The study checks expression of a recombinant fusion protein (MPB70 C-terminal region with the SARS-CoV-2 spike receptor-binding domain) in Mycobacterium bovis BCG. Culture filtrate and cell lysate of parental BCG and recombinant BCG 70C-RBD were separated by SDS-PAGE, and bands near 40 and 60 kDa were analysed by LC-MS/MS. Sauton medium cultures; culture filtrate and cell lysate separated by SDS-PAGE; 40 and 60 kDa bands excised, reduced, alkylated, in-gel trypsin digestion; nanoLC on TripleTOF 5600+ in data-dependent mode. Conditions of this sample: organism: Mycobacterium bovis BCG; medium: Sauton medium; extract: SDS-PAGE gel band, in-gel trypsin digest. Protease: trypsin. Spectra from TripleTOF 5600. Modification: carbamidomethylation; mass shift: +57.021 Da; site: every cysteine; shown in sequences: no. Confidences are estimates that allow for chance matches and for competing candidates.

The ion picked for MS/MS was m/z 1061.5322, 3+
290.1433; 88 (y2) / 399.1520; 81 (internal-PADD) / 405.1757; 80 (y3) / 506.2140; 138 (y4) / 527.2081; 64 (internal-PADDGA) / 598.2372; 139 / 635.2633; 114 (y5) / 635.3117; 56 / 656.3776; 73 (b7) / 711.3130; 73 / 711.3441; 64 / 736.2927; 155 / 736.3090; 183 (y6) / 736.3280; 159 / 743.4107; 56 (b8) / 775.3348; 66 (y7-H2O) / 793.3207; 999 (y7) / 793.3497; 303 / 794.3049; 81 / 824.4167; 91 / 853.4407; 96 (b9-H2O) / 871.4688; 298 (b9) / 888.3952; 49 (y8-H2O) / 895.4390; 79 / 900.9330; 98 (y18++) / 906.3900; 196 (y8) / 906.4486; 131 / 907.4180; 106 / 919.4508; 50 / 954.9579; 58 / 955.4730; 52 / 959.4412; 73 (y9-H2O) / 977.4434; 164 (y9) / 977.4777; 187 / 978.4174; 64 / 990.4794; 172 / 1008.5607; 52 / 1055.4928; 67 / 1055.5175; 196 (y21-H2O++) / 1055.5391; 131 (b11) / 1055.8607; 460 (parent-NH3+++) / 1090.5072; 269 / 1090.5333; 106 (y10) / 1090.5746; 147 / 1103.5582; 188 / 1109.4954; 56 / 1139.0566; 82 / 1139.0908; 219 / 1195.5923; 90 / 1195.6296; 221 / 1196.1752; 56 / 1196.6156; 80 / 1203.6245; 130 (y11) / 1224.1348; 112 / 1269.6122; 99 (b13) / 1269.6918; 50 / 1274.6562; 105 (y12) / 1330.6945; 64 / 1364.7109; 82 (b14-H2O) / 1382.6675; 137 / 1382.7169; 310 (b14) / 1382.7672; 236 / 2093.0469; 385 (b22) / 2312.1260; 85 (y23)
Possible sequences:
1. LFAGPGLSQPSDVLPADDGAAILALGTETDDR - 0.99
PTMs: none
Cleavages seen: 17 of 31